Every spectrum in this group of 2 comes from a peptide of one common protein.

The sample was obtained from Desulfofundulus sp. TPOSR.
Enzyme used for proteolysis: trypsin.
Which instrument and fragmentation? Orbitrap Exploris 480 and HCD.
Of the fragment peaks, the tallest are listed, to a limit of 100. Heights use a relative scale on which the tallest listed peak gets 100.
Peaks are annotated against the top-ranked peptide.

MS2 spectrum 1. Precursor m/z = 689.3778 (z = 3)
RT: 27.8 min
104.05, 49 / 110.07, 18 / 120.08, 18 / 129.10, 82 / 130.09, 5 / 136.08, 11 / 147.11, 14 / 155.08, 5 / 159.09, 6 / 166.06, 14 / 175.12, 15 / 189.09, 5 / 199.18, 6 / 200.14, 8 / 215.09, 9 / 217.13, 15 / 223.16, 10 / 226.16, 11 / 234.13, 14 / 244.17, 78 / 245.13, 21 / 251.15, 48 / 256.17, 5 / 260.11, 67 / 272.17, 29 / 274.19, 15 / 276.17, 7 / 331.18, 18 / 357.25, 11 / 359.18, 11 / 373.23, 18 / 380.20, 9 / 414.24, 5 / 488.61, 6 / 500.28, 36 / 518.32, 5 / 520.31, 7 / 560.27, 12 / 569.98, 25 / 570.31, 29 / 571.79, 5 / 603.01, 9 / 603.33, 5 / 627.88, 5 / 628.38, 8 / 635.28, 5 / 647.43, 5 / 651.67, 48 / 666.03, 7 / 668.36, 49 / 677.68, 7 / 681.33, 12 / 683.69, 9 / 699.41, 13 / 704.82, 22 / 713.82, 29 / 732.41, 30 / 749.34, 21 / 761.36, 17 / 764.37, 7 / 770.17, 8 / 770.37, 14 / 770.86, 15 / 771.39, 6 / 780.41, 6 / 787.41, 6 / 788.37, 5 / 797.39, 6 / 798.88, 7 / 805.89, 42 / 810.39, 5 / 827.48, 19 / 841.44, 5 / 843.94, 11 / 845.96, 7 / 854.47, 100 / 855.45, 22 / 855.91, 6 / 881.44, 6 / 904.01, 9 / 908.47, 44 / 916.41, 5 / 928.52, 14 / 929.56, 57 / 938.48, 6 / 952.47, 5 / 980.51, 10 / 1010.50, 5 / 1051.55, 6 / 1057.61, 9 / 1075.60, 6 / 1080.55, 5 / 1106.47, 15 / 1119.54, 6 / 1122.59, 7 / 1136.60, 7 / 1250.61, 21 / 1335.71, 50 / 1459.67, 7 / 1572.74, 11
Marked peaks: 175.12 is y1 +R; 274.19 is y2 +V; 500.28 is y4 +PE; 628.38 is y5 +K; 699.41 is y6 +A; 827.48 is y8 +GA; 414.24 is y8 2+; 928.52 is y9 +T; 1075.60 is y10 +F; 1335.71 is y12 +PY; 668.36 is y12 2+; 732.41 is y13 2+ +K; 854.47 is y15 2+ +PF; 904.01 is y16 2+ +V; 603.01 is y16 3+; 260.11 is b3 +AGM; 359.18 is b4 +V; 845.96 is y15-NH3 2+; 331.18 is a4; 683.69 is prec-NH3 3+; 373.23 is internal PFK; 780.41 is internal PFKPYF; 104.05 is imm(M); 120.08 is imm(F); 136.08 is imm(Y)
Top candidate: AGMVPFKPYFTGAAKPEVR
How sure: 0.90

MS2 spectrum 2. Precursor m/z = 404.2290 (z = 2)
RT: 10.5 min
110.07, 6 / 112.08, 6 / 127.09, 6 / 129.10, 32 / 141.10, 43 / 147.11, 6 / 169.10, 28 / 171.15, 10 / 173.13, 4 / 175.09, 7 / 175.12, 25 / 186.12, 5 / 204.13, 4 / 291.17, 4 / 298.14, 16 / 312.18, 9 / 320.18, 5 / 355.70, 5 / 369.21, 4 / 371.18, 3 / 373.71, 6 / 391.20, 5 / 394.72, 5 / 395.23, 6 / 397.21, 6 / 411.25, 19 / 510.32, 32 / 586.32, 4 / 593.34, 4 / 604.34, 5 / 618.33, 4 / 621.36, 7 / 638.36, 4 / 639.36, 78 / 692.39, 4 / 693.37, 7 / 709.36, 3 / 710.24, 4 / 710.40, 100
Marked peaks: 175.12 is y1 +R; 312.18 is y2 +H; 411.25 is y3 +V; 510.32 is y4 +V; 639.36 is y5 +E; 320.18 is y5 2+; 710.40 is y6 +A; 355.70 is y6 2+; 169.10 is b2 +PA; 298.14 is b3 +E; 397.21 is b4 +V; 693.37 is y6-NH3; 141.10 is a2; 369.21 is a4; 395.23 is prec-H2O 2+; 110.07 is imm(H)
Top candidate: PAEVVHR
How sure: 0.99

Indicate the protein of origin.
Alanine--tRNA ligase (alaS, A0A1M6ID53, Desulfofundulus thermosubterraneus).

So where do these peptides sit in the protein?
AGMVPFKPYFTGAAKPEVR (40-58), PAEVVHR (725-731).

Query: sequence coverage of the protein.
Coverage: 26 of 878 residues, 3%.